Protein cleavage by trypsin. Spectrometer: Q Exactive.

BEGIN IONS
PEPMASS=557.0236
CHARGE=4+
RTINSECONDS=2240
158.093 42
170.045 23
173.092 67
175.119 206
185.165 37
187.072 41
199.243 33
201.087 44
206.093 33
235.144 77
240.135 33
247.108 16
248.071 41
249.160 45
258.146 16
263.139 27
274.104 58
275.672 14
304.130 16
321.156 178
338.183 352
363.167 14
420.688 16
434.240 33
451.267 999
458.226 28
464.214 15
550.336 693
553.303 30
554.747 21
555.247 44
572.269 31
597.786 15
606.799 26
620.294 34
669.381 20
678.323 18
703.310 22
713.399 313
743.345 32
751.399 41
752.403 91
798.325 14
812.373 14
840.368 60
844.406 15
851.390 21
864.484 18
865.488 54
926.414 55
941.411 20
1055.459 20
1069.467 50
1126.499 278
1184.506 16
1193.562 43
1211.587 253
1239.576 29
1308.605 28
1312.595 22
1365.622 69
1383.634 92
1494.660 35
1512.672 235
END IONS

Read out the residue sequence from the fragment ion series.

The neutral mass calculated from the precursor m/z 557.0236 and charge 4+ is 2224.065 Da.

y-ion ladder, read starting at the C-terminus, from H2O plus a proton (19.018):
y1 175.119: +156.101 = R
y2 338.183: +163.064 = Y
y3 451.267: +113.084 = L/I
y4 550.336: +99.069 = V
y5 713.399: +163.063 = Y
Mass difference, last y ion to MH+: 1511.67 = residues not identified by this step

b-ion ladder, read starting at the N-terminus, from a single proton (1.007):
b2 201.087: +200.080 = a gap (could be A + E, in either order)
b4 458.226: +257.139 = a gap (could be E + K, or R + T, in either order)
b5 572.269: +114.043 = N
b6 703.310: +131.041 = M
b7 840.368: +137.058 = H
b8 941.411: +101.043 = T
b9 1069.467: +128.056 = Q
b10 1126.499: +57.032 = G
b11 1239.576: +113.077 = L/I
b13 1383.634: +144.058 = a gap (could be G + S, in either order)
b14 1512.672: +129.038 = E

So far the sequence reads [gap 200.080][gap 257.139]NMHTQGL[gap 144.058]EYVLYR, with masses in place of the unread parts. I and L are not distinguished.

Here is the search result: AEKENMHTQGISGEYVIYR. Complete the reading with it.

AE accounts for the 200.080 gap (calc. 200.080).
KE accounts for the 257.139 gap (calc. 257.138).
SG accounts for the 144.058 gap (calc. 144.053).
Whole peptide: calculated 2224.058 Da, measured 2224.065.

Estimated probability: 0.99
Assigned peaks: 158.093 -> y1-NH3+ | 173.092 -> a2+ | 175.119 -> y1+ | 187.072 -> internal GE | 201.087 -> b2+ | 235.144 -> internal YV-CO | 240.135 -> internal EK-H2O | 258.146 -> internal EK | 263.139 -> internal YV | 274.104 -> internal SGE | 275.672 -> y4++ | 321.156 -> y2-NH3+ | 338.183 -> y2+ | 420.688 -> b7++ | 434.240 -> y3-NH3+ | 451.267 -> y3+ | 458.226 -> b4+ | 550.336 -> y4+ | 554.747 -> b10-H2O++ | 555.247 -> b5-NH3+ | 572.269 -> b5+ | 620.294 -> b11++ | 703.310 -> b6+ | 713.399 -> y5+ | 812.373 -> a7+ | 840.368 -> b7+ | 941.411 -> b8+ | 1069.467 -> b9+ | 1126.499 -> b10+ | 1211.587 -> a11+ | 1239.576 -> b11+ | 1308.605 -> b12-H2O+ | 1365.622 -> b13-H2O+ | 1383.634 -> b13+ | 1494.660 -> b14-H2O+ | 1512.672 -> b14+